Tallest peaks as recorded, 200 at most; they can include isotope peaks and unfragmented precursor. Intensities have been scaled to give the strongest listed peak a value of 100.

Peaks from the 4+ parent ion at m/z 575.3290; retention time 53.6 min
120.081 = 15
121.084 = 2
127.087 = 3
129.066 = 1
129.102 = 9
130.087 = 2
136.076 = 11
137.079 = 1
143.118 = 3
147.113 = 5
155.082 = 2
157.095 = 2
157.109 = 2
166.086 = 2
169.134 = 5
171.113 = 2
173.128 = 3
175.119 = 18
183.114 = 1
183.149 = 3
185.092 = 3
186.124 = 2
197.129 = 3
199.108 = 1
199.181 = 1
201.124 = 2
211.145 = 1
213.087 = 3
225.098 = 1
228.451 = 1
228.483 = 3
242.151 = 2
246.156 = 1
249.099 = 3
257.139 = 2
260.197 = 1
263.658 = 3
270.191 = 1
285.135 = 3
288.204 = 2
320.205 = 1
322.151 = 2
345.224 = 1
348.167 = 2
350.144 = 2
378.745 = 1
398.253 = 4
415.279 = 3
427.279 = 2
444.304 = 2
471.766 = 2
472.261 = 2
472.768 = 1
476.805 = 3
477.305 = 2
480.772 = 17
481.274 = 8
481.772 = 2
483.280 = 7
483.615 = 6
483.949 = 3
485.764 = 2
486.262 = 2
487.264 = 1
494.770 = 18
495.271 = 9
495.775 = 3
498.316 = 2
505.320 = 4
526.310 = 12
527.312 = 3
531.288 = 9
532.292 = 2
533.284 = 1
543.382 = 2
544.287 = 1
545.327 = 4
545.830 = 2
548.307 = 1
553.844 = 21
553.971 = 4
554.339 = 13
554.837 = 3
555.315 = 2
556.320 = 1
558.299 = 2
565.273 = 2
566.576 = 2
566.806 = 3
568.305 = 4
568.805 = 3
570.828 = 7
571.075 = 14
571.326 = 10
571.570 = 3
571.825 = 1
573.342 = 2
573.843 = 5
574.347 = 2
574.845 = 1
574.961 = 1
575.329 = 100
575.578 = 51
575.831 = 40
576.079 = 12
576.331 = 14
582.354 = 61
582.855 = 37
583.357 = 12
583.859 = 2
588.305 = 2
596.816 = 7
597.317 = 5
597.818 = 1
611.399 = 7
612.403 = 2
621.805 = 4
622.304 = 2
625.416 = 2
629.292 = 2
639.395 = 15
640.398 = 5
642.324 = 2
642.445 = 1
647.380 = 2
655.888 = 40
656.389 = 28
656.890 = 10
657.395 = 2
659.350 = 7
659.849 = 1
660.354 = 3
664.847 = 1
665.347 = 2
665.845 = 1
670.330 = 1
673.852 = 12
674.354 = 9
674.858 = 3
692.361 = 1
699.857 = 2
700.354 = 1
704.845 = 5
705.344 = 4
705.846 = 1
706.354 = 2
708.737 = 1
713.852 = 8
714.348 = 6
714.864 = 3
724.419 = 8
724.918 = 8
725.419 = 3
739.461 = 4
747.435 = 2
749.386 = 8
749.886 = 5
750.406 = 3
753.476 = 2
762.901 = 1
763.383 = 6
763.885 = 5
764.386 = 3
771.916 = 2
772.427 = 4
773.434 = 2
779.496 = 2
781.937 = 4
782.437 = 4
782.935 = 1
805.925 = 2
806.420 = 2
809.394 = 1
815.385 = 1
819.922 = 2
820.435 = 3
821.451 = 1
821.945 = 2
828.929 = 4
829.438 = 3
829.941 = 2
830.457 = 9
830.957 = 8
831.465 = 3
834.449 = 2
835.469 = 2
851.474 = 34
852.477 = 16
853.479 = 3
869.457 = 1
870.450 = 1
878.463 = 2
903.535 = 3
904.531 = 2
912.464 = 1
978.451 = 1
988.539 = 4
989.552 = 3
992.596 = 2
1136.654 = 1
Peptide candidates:
  RIQQLPDHFGPGPVNVVLRR: 99%
PTMs: none
Monoisotopic mass: 2297.2869 Da
Error: -0.0 ppm
From protein: Sex comb on midleg-like protein 2 (SCML2, Q9UQR0)
Position in protein: 375-394
Observed mass: 2297.287 Da
Order not shown by the fragments: R1-I2, P13-V14, L18-R19
Peak annotations:
120.081,imm F
121.084,imm F 13C
127.087,b2-NH3^2
155.082,GP internal
157.109,y1-H2O
169.134,PV-CO internal
175.119,y1
183.149,LP-CO internal
185.092,PD-CO internal
197.129,PV internal
211.145,LP internal
213.087,PD internal
242.151,IQ internal
257.139,HF-CO internal
263.658,b4^2
270.191,b2
285.135,HF internal
320.205,b5^2
350.144,PDH internal
378.745,y6^2
398.253,b3
427.279,y3-NH3
444.304,y3
476.805,y8^2
477.305,y8^2 13C
483.280,y13^3
483.615,y13^3 13C
483.949,y13^3 13C2
485.764,b8-H2O^2
486.262,b8-H2O^2 13C
494.770,b8^2
495.271,b8^2 13C
495.775,b8^2 13C2
498.316,a4
505.320,y9^2
526.310,b4
527.312,b4 13C
545.327,y10-NH3^2
545.830,y10-NH3^2 13C
553.844,y10^2
553.971,y15^3
568.305,b9^2
568.805,b9^2 13C
570.828,prec-H2O^4
571.075,prec-NH3^4
571.326,prec-NH3^4 13C
575.329,prec^4
575.578,prec^4 13C
575.831,prec^4 13C2
576.079,prec^4 13C3
582.354,y11^2
582.855,y11^2 13C
583.357,y11^2 13C2
583.859,y11^2 13C3
588.305,b10-NH3^2
596.816,b10^2
597.317,b10^2 13C
597.818,b10^2 13C2
611.399,a5
612.403,a5 13C
625.416,y5-NH3
639.395,b5
640.398,b5 13C
642.445,y5
647.380,y12-NH3^2
655.888,y12^2
656.389,y12^2 13C
656.890,y12^2 13C2
657.395,y12^2 13C3
664.847,b12-H2O^2
665.347,b12-H2O^2 13C
665.845,b12-H2O^2 13C2
673.852,b12^2
674.354,b12^2 13C
674.858,b12^2 13C2
708.737,b19^3
724.419,y13^2
724.918,y13^2 13C
725.419,y13^2 13C2
739.461,y6-NH3
762.901,b14-H2O^2
771.916,b14^2
781.937,y14^2
782.437,y14^2 13C
782.935,y14^2 13C2
819.922,b15-H2O^2
821.451,y15-H2O^2
821.945,y15-NH3^2
828.929,b15^2
829.438,b15^2 13C
829.941,b15^2 13C2
830.457,y15^2
830.957,y15^2 13C
831.465,y15^2 13C2
834.449,b7-NH3
851.474,b7
852.477,b7 13C
853.479,b7 13C2
869.457,b16-H2O^2
878.463,b16^2
988.539,b8
992.596,y9-NH3

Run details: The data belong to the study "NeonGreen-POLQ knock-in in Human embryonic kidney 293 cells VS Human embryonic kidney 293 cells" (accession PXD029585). Organism of origin: Homo sapiens. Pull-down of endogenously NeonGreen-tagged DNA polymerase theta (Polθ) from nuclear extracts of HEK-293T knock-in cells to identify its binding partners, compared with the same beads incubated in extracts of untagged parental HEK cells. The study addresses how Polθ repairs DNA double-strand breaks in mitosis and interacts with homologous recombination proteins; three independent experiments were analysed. Experimental condition: strain: HEK-293T; material: nuclear extract; extract: mNeonGreen-Trap immunoprecipitation. Proteins were proteolysed with trypsin. The peptide ions were fragmented by HCD; the mass spectrometer was Orbitrap Exploris 480.